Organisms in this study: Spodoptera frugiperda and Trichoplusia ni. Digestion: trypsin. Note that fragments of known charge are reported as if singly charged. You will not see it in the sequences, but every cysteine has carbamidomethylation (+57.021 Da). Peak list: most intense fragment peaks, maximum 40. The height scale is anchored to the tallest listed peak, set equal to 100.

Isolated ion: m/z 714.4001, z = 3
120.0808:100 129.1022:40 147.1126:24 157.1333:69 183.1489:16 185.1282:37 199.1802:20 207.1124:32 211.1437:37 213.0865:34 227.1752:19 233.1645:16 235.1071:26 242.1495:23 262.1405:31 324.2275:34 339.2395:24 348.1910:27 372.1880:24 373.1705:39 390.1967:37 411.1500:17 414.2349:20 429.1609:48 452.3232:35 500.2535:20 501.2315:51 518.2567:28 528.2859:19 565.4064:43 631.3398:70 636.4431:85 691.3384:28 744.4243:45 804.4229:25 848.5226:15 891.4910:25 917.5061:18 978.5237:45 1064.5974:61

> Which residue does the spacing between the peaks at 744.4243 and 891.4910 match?
A difference of 147.0667 is observed; it matches phenylalanine (F), residue mass 147.0684.

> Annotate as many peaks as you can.
120.0808 (immonium F); 129.1022 (y1-H2O+); 147.1126 (y1+); 157.1333 (internal-IA-CO); 183.1489 (internal-PL-CO); 185.1282 (internal-IA); 199.1802 (internal-LI-CO); 207.1124 (internal-SF-CO); 211.1437 (internal-PL); 213.0865 (internal-PD); 227.1752 (internal-LI); 235.1071 (internal-SF); 242.1495 (internal-LQ); 262.1405 (y2+); 324.2275 (internal-PLI); 339.2395 (b3+); 348.1910 (internal-SFL); 372.1880 (y3-H2O+); 373.1705 (y3-NH3+); 390.1967 (y3+); 429.1609 (internal-PDTD); 452.3232 (b4+); 500.2535 (y4-H2O+); 501.2315 (y4-NH3+); 518.2567 (y4+); 565.4064 (b5+); 631.3398 (y5+); 636.4431 (b6+); 744.4243 (y6+); 848.5226 (b8+); 891.4910 (y7+); 978.5237 (y8+); 1064.5974 (b10+)

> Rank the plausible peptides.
{"KPLIIAPDTDVSFLLQQDK": "99%"}